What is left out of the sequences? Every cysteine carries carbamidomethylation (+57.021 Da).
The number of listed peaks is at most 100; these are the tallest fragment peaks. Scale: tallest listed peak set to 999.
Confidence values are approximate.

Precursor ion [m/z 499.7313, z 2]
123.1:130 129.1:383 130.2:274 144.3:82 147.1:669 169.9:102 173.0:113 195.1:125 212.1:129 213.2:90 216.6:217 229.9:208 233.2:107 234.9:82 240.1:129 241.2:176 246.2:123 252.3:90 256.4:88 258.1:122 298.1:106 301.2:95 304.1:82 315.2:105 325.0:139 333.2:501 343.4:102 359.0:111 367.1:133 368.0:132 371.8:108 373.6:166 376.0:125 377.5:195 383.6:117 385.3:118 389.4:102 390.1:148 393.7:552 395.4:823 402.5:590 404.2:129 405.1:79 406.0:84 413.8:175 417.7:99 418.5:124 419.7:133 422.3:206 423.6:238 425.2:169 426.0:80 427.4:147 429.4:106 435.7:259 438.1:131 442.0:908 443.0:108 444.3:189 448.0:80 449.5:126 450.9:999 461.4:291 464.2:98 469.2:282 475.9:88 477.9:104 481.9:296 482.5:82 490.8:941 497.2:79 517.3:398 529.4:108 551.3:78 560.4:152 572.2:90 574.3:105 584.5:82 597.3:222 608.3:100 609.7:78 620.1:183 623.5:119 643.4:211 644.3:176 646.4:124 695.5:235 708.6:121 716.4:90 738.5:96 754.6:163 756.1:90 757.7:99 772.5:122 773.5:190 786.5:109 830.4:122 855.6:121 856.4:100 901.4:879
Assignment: QES[+79.9663]LQSVK
Reliability: 0.99
Modified residues: phosphorylation on S3; Elemental formula: C38H68N11O18P; Error: -0.1 ppm; Matched intensity: 24%; Backbone bonds with an ion: 6 of 7; Protein match: NLR family CARD domain-containing protein 4 (NLRC4, Q9NPP4); Residues: 531-538; Order not shown by the fragments: Q1-E2
Fragment assignments:
129.1: y1-H2O
147.1: y1
240.1: b2-H2O
246.2: y2
258.1: b2
333.2: y3
425.2: b3
450.9: precursor-H3PO4(2+)
461.4: y4
490.8: precursor-H2O(2+)
574.3: y5
643.4: y6-H3PO4
772.5: y7-H3PO4

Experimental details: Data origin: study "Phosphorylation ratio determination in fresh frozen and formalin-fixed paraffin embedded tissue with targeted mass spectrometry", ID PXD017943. Sample organism: Homo sapiens. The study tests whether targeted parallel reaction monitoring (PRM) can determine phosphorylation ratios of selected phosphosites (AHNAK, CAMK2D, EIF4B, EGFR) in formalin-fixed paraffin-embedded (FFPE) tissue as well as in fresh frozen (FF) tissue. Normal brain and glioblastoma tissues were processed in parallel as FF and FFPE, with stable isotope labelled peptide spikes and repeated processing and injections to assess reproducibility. Sample details: material: fresh frozen brain tissue; clinical group: glioblastoma multiforme. Note that the instrument was Orbitrap Fusion Lumos. Fragment tolerance: 0.5 m/z.